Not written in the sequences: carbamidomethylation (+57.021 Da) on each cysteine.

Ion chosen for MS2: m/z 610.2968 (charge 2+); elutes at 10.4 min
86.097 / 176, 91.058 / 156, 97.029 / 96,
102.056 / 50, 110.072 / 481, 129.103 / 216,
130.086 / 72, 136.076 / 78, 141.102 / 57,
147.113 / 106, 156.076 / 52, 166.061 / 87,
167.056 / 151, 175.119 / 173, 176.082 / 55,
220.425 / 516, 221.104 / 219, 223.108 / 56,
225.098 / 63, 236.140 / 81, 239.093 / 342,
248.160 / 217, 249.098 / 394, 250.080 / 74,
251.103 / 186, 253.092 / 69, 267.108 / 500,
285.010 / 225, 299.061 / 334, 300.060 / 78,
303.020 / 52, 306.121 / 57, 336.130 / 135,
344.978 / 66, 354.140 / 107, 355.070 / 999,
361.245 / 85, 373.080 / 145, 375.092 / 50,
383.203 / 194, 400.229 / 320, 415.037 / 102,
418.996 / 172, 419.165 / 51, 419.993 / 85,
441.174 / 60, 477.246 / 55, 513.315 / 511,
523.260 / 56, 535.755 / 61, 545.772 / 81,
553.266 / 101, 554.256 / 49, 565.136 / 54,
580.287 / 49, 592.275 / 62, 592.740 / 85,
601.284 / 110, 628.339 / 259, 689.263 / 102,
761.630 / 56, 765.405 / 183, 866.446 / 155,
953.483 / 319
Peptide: EHSTHDLPAGR
Match probability: 99%
Modifications: none
Calculated mass: 1218.5741 Da
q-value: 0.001
Observed mass: 1218.579 Da
Fragment matches:
86.097 / 176 [imm(L/I)], 91.058 / 156 [unassigned], 97.029 / 96 [unassigned],
102.056 / 50 [a1], 110.072 / 481 [imm(H)], 129.103 / 216 [unassigned],
130.086 / 72 [unassigned], 136.076 / 78 [unassigned], 141.102 / 57 [unassigned],
147.113 / 106 [unassigned], 156.076 / 52 [unassigned], 166.061 / 87 [unassigned],
167.056 / 151 [unassigned], 175.119 / 173 [y1], 176.082 / 55 [unassigned],
220.425 / 516 [unassigned], 221.104 / 219 [unassigned], 223.108 / 56 [unassigned],
225.098 / 63 [internal HS], 236.140 / 81 [unassigned], 239.093 / 342 [unassigned],
248.160 / 217 [unassigned], 249.098 / 394 [b2-18], 250.080 / 74 [unassigned],
251.103 / 186 [unassigned], 253.092 / 69 [internal HD], 267.108 / 500 [b2],
285.010 / 225 [unassigned], 299.061 / 334 [unassigned], 300.060 / 78 [unassigned],
303.020 / 52 [unassigned], 306.121 / 57 [unassigned], 336.130 / 135 [b3-18],
344.978 / 66 [unassigned], 354.140 / 107 [b3], 355.070 / 999 [unassigned],
361.245 / 85 [unassigned], 373.080 / 145 [unassigned], 375.092 / 50 [unassigned],
383.203 / 194 [y7^2], 400.229 / 320 [y4], 415.037 / 102 [unassigned],
418.996 / 172 [unassigned], 419.165 / 51 [unassigned], 419.993 / 85 [unassigned],
441.174 / 60 [internal STHD], 477.246 / 55 [y9^2], 513.315 / 511 [y5],
523.260 / 56 [unassigned], 535.755 / 61 [unassigned], 545.772 / 81 [y10^2],
553.266 / 101 [unassigned], 554.256 / 49 [unassigned], 565.136 / 54 [unassigned],
580.287 / 49 [unassigned], 592.275 / 62 [unassigned], 592.740 / 85 [unassigned],
601.284 / 110 [parent-18^2], 628.339 / 259 [y6], 689.263 / 102 [b6-18],
761.630 / 56 [unassigned], 765.405 / 183 [y7], 866.446 / 155 [y8],
953.483 / 319 [y9]

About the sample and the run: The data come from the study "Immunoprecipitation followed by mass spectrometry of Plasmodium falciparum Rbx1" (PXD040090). The sample was obtained from Plasmodium falciparum 3D7. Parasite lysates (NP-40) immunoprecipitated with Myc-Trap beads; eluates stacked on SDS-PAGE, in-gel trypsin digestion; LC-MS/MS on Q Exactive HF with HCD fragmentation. Proteins were digested with trypsin. MS/MS on Q Exactive HF, fragmentation by HCD.